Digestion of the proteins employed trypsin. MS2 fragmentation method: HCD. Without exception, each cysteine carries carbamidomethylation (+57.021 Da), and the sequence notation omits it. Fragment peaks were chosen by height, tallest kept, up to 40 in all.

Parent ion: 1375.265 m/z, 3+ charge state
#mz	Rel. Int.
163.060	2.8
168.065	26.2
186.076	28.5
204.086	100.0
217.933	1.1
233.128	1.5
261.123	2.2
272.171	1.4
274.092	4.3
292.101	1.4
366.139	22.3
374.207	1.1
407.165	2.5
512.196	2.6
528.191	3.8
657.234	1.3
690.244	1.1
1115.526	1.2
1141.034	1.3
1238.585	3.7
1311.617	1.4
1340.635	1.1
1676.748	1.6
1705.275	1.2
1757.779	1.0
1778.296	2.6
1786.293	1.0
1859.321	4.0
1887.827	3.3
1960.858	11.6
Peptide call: no confident match
Neutral mass: 4122.773 Da